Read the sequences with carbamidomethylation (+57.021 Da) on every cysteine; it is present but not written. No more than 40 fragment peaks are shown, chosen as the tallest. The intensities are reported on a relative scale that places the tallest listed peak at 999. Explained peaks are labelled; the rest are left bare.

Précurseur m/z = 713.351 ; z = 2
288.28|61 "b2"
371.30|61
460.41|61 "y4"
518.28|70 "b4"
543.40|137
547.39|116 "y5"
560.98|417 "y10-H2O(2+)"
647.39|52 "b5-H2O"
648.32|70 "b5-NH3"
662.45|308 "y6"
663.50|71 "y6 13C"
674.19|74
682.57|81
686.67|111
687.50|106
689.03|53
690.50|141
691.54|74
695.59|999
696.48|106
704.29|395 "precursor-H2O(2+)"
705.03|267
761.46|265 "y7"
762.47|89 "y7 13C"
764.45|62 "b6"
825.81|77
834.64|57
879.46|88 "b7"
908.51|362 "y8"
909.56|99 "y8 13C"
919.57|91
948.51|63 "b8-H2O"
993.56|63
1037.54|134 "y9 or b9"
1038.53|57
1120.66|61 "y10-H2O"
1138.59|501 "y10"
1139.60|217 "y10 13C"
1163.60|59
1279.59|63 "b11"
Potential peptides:
#1 WTTEFVDSALEK (0.99)
Molecular formula: C65H96N14O22 | Calculated mass: 1424.6824 Da | Intensity explained: 58% | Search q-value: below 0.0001 | Precursor neutral mass: 1424.687 Da | Stretches of unproven order: W1-T2, T3-E4, A9-E11

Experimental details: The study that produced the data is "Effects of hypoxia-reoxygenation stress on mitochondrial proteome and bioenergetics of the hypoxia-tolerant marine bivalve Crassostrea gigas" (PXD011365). The origin of the sample is Magallana gigas. Experimental condition: material: gill mitochondria; extract: phosphoprotein-enriched mitochondrial proteins. The peptides result from digestion with trypsin. Fragment m/z values are accurate only to about 0.5.